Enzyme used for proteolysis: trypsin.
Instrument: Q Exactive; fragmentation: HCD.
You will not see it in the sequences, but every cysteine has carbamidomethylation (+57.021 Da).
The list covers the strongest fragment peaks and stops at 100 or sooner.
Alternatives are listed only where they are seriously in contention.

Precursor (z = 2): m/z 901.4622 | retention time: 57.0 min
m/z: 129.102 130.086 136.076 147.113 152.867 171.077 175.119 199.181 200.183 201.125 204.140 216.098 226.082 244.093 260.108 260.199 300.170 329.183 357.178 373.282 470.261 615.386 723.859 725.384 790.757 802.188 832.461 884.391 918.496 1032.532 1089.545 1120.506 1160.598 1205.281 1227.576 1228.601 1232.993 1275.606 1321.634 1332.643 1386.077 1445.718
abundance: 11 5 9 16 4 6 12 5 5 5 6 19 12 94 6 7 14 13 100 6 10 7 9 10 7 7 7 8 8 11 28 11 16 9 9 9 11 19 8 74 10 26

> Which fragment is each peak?
ion	m/z
y1	147.113
y2	260.199
y3	373.282
y5	615.386
y8	918.496
y9	1032.532
y10	1089.545
y11	1160.598
y12	1275.606
y13	1332.643
y14	1445.718
b2	244.093
b3	357.178
b4	470.261
y1-H2O	129.102
y1-NH3	130.086
b2-H2O	226.082
a2	216.098
a3	329.183

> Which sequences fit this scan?
NELLGDAGNSSENQLIK
Estimated confidence: probable, 90%
Lower-ranked matches: none found